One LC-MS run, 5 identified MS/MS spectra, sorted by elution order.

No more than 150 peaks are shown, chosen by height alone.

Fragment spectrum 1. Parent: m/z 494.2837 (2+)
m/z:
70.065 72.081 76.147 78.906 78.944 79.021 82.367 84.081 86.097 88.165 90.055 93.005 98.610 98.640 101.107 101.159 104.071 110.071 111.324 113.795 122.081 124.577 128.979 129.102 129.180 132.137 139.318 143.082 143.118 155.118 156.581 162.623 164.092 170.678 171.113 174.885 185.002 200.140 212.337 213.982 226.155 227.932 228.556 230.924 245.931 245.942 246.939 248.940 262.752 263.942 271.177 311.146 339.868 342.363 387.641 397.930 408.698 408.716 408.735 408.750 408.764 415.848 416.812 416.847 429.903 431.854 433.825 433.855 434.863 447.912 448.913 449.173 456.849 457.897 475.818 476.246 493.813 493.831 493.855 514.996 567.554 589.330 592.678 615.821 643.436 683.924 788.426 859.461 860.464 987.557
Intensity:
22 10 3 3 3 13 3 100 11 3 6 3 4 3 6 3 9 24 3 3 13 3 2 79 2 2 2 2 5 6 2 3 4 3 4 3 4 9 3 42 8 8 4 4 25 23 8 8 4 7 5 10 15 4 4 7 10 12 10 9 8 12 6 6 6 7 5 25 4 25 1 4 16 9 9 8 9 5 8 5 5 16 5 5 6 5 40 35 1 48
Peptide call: KAAQITREA
Assignment confidence: 0.90
Runners-up: none
Modified residues: none; Calculated mass: 986.5509 Da; Precursor mass error: +2.0 ppm; Intensity explained: 30%; Backbone bonds with an ion: 6 of 8; Protein match: Translation machinery-associated protein 16 (TMA16, Q96EY4); Residues the ladder does not order: T6-E8
What each peak is: imm K-NH3 (84.081), imm L/I (86.097), y1 (90.055), a1 (101.107), b2 (200.140), b3 (271.177), y4 (476.246), y5 (589.330), y7 (788.426), y8 (859.461), y8 isotope (860.464), prec (987.557)

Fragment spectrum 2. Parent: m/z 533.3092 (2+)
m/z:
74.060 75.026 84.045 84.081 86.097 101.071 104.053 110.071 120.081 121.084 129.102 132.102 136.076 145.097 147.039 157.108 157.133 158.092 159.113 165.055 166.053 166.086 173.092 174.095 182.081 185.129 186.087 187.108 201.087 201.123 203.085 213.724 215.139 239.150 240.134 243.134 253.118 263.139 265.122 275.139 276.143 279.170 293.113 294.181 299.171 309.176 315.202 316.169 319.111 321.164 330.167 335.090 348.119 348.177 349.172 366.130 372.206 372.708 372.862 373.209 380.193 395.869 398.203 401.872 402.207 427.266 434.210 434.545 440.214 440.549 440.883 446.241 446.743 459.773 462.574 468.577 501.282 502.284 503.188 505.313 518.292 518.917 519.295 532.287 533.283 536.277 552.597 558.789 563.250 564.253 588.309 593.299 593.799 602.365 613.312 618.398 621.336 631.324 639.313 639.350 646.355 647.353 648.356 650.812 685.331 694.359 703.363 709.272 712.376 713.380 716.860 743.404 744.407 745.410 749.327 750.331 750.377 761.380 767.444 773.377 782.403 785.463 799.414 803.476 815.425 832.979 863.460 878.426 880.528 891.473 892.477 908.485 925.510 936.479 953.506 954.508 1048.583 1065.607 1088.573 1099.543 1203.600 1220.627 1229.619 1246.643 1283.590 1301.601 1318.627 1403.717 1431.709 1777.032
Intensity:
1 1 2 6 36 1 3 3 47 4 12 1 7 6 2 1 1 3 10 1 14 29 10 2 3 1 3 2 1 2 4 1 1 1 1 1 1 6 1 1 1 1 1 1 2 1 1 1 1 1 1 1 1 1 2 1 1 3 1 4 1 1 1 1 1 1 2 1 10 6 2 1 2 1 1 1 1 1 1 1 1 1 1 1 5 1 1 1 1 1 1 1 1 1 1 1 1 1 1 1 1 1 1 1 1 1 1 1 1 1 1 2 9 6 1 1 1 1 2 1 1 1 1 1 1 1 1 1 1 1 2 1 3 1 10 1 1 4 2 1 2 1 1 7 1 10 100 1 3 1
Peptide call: NAIKKTFPF
Assignment confidence: 0.85
Runners-up: none
Modified residues: none; Calculated mass: 1064.6019 Da; Precursor mass error: +1.9 ppm; Intensity explained: 30%; Backbone bonds with an ion: 5 of 8; Residues the ladder does not order: N1-A2, K5-F7
What each peak is: imm T (74.060), imm K-NH3 (84.081), imm L/I (86.097), imm F (120.081), imm F isotope (121.084), a2 (158.092), y1 (166.086), b2 (186.087), y2 (263.139), b3 (299.171), b4 (427.266), int KKTF (505.313), y5-H2O (621.336), y5 (639.350), y6 (767.444), b7-H2O (785.463), b7 (803.476), y7 (880.528), prec (1065.607)
Looks chimeric with: SVKWPNSVM[+15.9949] (2+, m/z 532.27): y1 (166.053), b2 (187.108), y2 (265.122), b3 (315.202), b4 (501.282), y5 (563.250), b6 (712.376), y6 (749.327), b7 (799.414)

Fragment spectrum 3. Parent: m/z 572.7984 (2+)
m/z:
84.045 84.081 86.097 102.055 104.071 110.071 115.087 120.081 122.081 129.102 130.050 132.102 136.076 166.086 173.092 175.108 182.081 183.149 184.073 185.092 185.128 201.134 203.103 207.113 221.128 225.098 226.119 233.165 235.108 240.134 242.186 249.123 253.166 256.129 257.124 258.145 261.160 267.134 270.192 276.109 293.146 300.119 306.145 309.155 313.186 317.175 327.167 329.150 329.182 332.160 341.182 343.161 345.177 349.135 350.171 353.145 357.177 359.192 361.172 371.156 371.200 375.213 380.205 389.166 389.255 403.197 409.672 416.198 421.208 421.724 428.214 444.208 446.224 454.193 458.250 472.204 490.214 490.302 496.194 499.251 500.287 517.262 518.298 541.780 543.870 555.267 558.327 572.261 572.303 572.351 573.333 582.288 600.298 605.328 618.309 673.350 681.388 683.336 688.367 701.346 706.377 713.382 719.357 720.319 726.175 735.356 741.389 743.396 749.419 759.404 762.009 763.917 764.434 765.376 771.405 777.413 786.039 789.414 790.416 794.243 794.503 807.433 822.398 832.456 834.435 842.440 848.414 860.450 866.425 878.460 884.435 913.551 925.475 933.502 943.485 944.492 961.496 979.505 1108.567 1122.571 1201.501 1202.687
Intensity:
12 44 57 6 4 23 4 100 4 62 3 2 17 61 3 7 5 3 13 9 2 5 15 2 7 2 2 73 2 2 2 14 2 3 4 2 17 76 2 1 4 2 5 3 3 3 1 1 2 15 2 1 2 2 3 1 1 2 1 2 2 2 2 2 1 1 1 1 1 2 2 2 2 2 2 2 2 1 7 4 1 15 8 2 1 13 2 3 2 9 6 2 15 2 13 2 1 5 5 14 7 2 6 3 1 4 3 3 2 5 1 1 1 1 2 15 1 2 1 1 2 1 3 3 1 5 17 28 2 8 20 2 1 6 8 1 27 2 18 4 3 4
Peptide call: FIKESTATTF
Assignment confidence: 0.99
Runners-up: none
Modified residues: none; Calculated mass: 1143.5812 Da; Precursor mass error: +0.9 ppm; Intensity explained: 58%; Backbone bonds with an ion: 8 of 9; Protein match: Protein YIPF4 (YIPF4, Q9BSR8); Residues the ladder does not order: F1-I2
What each peak is: imm E-H2O (84.045), imm K-NH3 (84.081), imm L/I (86.097), imm E (102.055), imm F (120.081), y1 (166.086), int TA (173.092), int TT-CO (175.108), int TT-H2O (185.092), int TT (203.103), a2 (233.165), int KE-H2O (240.134), int IK (242.186), y2-H2O (249.123), int KE (258.145), b2 (261.160), y2 (267.134), b6-NH3++ (345.177), y3-H2O (350.171), int STAT (361.172), b7-H2O++ (380.205), int ESTA (389.166), b3 (389.255), y4-H2O (421.208), int KEST (446.224), a4 (490.302), b4-H2O (500.287), b4 (518.298), b5 (605.328), b6-H2O (688.367), b6 (706.377), a7 (749.419), b7-H2O (759.404), b7 (777.413), b8-H2O (860.450), y8-H2O (866.425), b8 (878.460), y8 (884.435), b9-H2O (961.496), b9 (979.505)

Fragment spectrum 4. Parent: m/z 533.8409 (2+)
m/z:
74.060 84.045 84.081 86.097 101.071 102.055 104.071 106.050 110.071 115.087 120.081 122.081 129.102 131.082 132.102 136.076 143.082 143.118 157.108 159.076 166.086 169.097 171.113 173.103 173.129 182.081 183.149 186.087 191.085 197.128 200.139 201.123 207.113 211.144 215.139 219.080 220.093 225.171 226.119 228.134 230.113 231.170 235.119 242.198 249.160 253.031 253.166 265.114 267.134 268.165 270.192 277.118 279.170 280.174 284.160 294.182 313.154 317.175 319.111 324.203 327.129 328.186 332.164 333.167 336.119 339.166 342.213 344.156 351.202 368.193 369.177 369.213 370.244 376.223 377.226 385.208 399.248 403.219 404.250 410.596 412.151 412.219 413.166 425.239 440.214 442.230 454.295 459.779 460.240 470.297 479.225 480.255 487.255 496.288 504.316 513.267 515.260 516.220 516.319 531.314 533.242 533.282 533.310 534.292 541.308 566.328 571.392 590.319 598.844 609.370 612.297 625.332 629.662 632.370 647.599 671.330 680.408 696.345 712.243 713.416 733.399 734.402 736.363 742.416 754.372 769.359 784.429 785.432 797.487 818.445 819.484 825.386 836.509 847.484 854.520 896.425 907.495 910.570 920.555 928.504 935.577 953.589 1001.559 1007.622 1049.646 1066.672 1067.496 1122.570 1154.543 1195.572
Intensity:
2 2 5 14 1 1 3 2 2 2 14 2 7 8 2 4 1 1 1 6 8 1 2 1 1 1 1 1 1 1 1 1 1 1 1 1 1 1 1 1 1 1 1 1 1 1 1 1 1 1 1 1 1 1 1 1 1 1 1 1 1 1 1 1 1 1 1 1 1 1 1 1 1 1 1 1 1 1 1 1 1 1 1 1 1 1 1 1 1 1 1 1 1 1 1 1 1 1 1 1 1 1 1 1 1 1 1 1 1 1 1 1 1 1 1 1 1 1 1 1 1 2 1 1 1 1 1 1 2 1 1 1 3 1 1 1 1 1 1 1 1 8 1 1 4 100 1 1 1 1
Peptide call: RLPELARVL
Assignment confidence: 0.90
Runners-up: none
Modified residues: none; Calculated mass: 1065.6659 Da; Precursor mass error: +1.3 ppm; Intensity explained: 49%; Backbone bonds with an ion: 7 of 8; Protein match: DNA replication factor Cdt1 (CDT1, Q9H211); Residues the ladder does not order: P3-E4
What each peak is: imm E-H2O (84.045), imm L/I (86.097), imm E (102.055), y1 (132.102), y2 (231.170), a2 (242.198), b2-NH3 (253.166), b2 (270.192), y3-NH3 (370.244), y7++ (399.248), b8-NH3++ (459.779), b4 (496.288), y5 (571.392), b5 (609.370), b6 (680.408), y7 (797.487), b7-NH3 (819.484), b7 (836.509), y8 (910.570), b8 (935.577), prec (1066.672)

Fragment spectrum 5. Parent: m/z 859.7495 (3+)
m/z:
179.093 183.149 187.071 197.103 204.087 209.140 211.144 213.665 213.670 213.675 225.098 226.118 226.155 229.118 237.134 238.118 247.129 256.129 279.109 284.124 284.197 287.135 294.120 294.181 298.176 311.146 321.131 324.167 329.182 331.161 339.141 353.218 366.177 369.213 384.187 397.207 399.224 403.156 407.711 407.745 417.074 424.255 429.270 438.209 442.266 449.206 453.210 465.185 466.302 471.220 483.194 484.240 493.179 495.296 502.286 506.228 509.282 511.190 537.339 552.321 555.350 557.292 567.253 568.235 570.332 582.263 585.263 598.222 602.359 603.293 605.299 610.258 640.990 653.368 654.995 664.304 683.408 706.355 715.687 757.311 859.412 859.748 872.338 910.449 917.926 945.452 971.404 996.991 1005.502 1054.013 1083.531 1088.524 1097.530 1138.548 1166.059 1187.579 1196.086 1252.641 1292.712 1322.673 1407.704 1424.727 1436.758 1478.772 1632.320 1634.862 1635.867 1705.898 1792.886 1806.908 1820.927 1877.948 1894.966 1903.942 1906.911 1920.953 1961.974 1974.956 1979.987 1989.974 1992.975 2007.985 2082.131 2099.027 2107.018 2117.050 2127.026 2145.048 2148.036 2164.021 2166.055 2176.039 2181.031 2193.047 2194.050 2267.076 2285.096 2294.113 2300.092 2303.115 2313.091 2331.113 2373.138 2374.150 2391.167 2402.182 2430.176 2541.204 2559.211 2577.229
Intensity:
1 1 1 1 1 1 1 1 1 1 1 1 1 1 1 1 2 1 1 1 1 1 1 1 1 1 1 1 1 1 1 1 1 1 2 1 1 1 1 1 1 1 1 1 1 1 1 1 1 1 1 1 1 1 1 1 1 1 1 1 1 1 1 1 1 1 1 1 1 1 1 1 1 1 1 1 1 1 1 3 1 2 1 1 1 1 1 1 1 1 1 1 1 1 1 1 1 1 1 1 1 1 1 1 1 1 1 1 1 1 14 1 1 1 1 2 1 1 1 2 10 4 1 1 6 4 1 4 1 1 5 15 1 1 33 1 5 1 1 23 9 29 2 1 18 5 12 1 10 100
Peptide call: GEPLSYTRFSLARQVDGDNSHVE
Assignment confidence: 0.90
Runners-up: none
Modified residues: none; Calculated mass: 2576.2255 Da; Precursor mass error: +0.4 ppm; Intensity explained: 86%; Backbone bonds with an ion: 16 of 22; Protein match: Transferrin receptor protein 1 (TFRC, P02786); Residues the ladder does not order: G1-E2, Y6-S10, L11-A12
What each peak is: int PL-CO (183.149), b2 (187.071), int SH-CO (197.103), int HV-CO (209.140), int PL (211.144), int SH (225.098), y2-H2O (229.118), int HV (237.134), y2 (247.129), a3 (256.129), b3 (284.124), int PLS (298.176), int NSH-H2O (321.131), int SHV (324.167), int NSH (339.141), y3-H2O (366.177), a4 (369.213), y3 (384.187), b4 (397.207), int NSHV (438.209), y4-H2O (453.210), y4 (471.220), b5 (484.240), y5-H2O (567.253), y5-NH3 (568.235), y5 (585.263), y7 (757.311), prec+++ (859.748), y8 (872.338), y9 (971.404), b18++ (996.991), b19++ (1054.013), b20-H2O++ (1088.524), b20++ (1097.530), b10 (1138.548), b21++ (1166.059), y21-NH3++ (1187.579), y21++ (1196.086), b12 (1322.673), b13 (1478.772), b15 (1705.898), b16 (1820.927), b17 (1877.948), b18-H2O (1974.956), b18 (1992.975), b19 (2107.018), y19-NH3 (2164.021), a20 (2166.055), b20-H2O (2176.039), y19 (2181.031), b20 (2194.050), y20 (2294.113), a21 (2303.115), b21-H2O (2313.091), b21 (2331.113), y21-H2O (2373.138), y21-H2O isotope (2374.150), y21 (2391.167), a22 (2402.182), b22 (2430.176), prec (2577.229)

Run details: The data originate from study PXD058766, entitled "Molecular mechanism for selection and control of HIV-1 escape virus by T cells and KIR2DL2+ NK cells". Organisms in this study: Homo sapiens and Human immunodeficiency virus 1. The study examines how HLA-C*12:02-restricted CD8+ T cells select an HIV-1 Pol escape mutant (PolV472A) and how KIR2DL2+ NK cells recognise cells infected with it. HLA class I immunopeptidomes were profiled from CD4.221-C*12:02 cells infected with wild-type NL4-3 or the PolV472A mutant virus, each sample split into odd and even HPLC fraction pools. Conditions of this sample: strain: CD4.221-C*12:02; material: B lymphoblastoid cells; treatment: HIV-1 NL4-3 PolV472A infection; genotype: virus Pol V472A mutant; time: 3 days post infection; extract: HLA class I peptides (W6/32 immunoprecipitation); fraction: odd fraction pool. Protease treatment was omitted before the peptides were measured. Instrument for these spectra: Q Exactive HF.